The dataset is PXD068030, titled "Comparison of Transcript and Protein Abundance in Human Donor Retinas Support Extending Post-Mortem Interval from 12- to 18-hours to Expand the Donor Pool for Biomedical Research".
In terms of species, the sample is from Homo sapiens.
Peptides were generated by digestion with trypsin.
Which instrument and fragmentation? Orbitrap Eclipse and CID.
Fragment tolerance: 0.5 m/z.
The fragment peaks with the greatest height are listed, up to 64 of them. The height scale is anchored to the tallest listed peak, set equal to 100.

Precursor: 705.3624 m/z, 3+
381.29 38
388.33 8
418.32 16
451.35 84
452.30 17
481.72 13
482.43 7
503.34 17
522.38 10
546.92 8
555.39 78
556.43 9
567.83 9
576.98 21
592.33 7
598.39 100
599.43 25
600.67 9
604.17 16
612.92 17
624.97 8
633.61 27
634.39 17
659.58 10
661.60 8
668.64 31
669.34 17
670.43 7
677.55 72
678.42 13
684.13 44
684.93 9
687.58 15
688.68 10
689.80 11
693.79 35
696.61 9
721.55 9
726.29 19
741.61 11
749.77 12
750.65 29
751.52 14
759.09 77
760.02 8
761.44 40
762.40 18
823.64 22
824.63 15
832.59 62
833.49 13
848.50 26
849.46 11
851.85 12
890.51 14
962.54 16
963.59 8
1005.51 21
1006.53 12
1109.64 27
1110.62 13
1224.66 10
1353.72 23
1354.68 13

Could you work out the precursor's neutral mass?
(m/z − 1.00728) × 3 = 2113.065 Da.

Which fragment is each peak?
mz,ion
598.39,y2
451.35,y1
555.39,b7^2
759.09,b10^2
677.55,b9^2
832.59,b11^2
761.44,y3
381.29,y3^2
668.64,b9-H2O^2
1109.64,b7
848.50,b5
599.43,y2 isotope
1353.72,b9
823.64,b11-H2O^2
576.98,y6^2
1005.51,y5
762.40,y3 isotope
612.92,b8^2
452.30,y1 isotope
503.34,y5^2
418.32,b1
962.54,b6
890.51,y4
1354.68,b9 isotope
481.72,b6^2
1110.62,b7 isotope
1006.53,y5 isotope
741.61,y9^2
849.46,b5 isotope
1224.66,b8
567.83,y6-H2O^2
963.59,b6 isotope
624.97,y7-H2O^2

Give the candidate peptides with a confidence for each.
[+304.2071]-LTNSQNFDEYM[+15.9949]K[+304.2071]
Posterior probability: 99%

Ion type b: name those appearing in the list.
b1, b5, b6, b7, b8, b9, b10 and b11.

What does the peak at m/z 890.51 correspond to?
The peak at m/z 890.51 is assigned to y4, which represents the last 4 residues (EYMK), charge 1+.

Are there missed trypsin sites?
It has none.